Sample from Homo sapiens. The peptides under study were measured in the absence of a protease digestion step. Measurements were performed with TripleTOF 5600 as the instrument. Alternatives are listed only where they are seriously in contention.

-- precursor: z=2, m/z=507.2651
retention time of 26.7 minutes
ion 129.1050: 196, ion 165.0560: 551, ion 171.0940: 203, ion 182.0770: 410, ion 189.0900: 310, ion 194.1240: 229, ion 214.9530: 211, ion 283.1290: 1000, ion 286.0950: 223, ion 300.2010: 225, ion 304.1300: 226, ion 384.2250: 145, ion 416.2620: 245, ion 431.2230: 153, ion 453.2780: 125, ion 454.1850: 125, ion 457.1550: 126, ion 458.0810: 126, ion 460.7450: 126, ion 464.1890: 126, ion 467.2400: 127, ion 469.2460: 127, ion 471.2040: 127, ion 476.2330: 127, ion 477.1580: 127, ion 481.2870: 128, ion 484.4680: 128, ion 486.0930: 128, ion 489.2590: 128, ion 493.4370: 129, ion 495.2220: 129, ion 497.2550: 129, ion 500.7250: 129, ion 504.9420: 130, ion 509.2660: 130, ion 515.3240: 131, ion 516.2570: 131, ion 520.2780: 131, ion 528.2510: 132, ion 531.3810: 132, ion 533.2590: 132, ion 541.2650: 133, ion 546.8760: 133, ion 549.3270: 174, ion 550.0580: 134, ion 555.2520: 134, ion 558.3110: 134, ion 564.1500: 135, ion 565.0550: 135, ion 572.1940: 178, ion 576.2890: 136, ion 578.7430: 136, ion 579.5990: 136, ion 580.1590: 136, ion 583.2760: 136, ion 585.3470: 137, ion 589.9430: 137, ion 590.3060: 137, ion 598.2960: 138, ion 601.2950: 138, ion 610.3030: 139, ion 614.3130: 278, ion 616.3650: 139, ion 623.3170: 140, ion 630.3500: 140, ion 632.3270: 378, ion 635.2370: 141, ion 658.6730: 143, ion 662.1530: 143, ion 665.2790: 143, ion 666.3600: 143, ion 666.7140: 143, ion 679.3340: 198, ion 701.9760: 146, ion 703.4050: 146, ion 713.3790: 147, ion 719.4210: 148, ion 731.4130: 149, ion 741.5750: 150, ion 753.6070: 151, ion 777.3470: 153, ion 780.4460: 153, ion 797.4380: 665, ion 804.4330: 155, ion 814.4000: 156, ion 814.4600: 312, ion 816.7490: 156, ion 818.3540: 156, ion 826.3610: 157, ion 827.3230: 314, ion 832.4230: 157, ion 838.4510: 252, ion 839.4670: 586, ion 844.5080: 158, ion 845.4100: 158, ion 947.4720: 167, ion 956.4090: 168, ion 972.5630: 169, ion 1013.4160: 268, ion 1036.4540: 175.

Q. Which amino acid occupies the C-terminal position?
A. Y = tyrosine.

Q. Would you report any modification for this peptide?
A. No modification to report.

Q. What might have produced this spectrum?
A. SESKTVVTY (very high)

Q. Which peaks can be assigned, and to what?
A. a2 (189.0900); y2 (283.1290); b5 (533.2590); b6-H2O (614.3130); b6 (632.3270); b7-H2O (713.3790); y7 (797.4380)

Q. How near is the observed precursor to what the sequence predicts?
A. Theoretical m/z 507.2611; mass error +7.8 ppm.

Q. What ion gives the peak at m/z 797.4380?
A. m/z 797.4380 represents y7, namely the last 7 residues (SKTVVTY), charge 1+.

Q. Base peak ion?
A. m/z 283.1290, ion y2, the last 2 residues (TY), charge 1+.

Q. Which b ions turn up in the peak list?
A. b5 and b6.